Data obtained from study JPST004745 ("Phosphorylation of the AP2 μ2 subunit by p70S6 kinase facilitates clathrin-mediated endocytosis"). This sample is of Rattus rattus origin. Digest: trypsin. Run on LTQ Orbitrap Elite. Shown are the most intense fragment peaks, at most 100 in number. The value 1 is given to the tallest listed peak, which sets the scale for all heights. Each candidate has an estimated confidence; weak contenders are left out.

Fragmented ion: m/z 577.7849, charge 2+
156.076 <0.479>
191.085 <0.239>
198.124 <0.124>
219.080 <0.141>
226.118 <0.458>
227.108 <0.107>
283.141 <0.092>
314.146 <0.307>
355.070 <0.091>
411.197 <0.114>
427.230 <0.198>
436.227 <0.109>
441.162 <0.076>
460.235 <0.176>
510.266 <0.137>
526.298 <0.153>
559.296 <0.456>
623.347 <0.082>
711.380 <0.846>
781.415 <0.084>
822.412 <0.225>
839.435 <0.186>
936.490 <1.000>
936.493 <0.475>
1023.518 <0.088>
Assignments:
156.076,y1
191.085,a2
198.124,internal-PQ-CO
219.080,b2
226.118,internal-PQ
283.141,internal-PQG
314.146,y3
411.197,internal-PQGQ
427.230,y4
460.235,y9-NH3++
510.266,internal-PQGQV
526.298,y5
623.347,internal-PQGQVL
711.380,y7
822.412,y8-NH3
839.435,y8
936.490,y9
1023.518,y10
First choice: MSPQGQVLSAH (confidence 99%)
Elemental formula: C48H79N15O16S; Precursor mass error: +0.2 ppm; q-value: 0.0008; From protein: AP-2 complex subunit mu (Ap2m1, P84092); Residues: 185-195; Termini: one end was not made by the enzyme